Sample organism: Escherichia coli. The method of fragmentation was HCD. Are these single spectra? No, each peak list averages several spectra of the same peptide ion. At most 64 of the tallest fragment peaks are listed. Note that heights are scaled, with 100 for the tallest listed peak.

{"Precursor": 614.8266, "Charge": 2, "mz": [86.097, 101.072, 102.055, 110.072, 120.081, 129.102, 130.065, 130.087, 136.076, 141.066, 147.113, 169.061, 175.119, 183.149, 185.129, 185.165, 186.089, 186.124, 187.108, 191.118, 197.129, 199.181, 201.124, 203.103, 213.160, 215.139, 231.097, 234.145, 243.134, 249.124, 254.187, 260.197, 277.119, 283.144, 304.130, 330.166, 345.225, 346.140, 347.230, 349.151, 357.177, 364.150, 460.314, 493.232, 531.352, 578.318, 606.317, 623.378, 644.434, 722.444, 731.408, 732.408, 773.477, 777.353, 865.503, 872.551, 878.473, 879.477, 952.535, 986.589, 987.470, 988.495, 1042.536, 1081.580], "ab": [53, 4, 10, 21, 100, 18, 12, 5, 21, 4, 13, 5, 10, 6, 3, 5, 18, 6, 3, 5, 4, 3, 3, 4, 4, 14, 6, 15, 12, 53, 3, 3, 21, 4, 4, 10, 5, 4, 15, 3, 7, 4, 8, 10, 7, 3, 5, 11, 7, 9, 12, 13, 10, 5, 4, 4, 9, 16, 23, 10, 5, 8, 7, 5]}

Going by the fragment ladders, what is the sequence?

Given a precursor m/z of 614.8266 and a charge of 2+, the neutral mass equals 1227.639 Da.

From the C-terminus, the y series, with water plus one proton (19.018) as its origin:
y1 147.113: +128.095 = K
y2 234.145: +87.032 = S
y3 347.230: +113.085 = L/I
y4 460.314: +113.084 = L/I
y5 623.378: +163.064 = Y
y6 722.444: +99.066 = V
y7 865.503: +143.059 = E(+14.02)
y8 952.535: +87.032 = S
y9 1081.580: +129.045 = E
Intact peptide (MH+) less the final y ion: 147.07 = F

b ladder, starting at 1.007 for a proton, read from the N-terminus:
b2 277.119: +276.112 = a gap, perhaps E + F
b3 364.150: +87.031 = S

The peptide matched here is FESE[+14.0157]VYILSK; its mass is calculated as 1227.639 Da. The steps do not tell L from I, so the letters chosen there are not shown by the ladders.

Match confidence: near certain, 99%
Annotated peaks: y1 (147.11), y2 (234.15), y3 (347.23), y4 (460.31), y5 (623.38), y6 (722.44), y7 (865.50), y8 (952.54), y9 (1081.58), b2 (277.12), b3 (364.15), y1-H2O (129.10), y1-NH3 (130.09), b3-H2O (346.14), a2 (249.12), prec-NH3^2 (606.32), int LS (201.12), int SE[+14.0157]-CO (203.10), int E[+14.0157]V-CO (215.14), int SE[+14.0157] (231.10), int E[+14.0157]V (243.13), int SE[+14.0157]V (330.17), int SE[+14.0157]VY (493.23), immonium L/I (86.10), immonium E (102.06), immonium F (120.08), immonium Y (136.08)